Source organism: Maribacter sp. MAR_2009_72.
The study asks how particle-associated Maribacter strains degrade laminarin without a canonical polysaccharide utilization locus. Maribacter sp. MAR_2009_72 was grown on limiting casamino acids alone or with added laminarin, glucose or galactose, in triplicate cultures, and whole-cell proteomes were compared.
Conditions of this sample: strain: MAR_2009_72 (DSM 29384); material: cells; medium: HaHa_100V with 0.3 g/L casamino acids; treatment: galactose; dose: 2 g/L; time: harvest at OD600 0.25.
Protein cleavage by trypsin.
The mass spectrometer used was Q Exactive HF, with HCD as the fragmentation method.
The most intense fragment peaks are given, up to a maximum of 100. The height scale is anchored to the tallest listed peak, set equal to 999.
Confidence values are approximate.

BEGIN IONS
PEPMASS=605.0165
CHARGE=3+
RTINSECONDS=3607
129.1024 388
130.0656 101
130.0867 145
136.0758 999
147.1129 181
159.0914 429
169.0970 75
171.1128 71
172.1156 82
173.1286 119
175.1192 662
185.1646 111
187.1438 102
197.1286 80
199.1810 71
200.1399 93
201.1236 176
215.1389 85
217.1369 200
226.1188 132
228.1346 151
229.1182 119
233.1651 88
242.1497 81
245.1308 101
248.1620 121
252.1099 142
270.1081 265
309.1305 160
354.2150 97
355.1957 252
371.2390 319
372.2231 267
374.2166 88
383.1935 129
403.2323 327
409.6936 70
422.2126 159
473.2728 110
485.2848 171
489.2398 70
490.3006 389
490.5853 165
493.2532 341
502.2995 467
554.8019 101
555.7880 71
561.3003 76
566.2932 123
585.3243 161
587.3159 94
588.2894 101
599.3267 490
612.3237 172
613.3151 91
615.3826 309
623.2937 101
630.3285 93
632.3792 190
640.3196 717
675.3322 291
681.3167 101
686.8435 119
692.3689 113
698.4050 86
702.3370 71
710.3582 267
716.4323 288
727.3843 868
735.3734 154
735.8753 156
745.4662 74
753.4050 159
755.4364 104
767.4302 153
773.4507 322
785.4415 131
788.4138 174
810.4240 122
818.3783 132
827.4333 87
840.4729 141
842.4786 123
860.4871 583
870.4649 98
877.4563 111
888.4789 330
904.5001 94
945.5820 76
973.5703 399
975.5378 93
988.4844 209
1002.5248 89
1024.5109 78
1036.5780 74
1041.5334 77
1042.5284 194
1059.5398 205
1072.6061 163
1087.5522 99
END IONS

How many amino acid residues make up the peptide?
Number of residues: 15.

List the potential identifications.
KINLYIDLIQNNPVR
P(correct): 99%

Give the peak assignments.
136.0758  immonium Y
175.1192  y1
354.2150  y3-NH3
371.2390  y3
485.2848  y4
599.3267  y5
632.3792  b5
710.3582  y6-NH3
727.3843  y6
745.4662  b6
840.4729  y7
842.4786  b7-H2O
860.4871  b7
945.5820  a8
973.5703  b8

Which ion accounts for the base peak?
Ion: immonium Y. m/z: 136.0758. Corresponds to the immonium ion of tyrosine.

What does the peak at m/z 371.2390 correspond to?
m/z 371.2390: y3, the last 3 residues (PVR), charge 1+.

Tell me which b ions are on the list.
b5, b6, b7 and b8.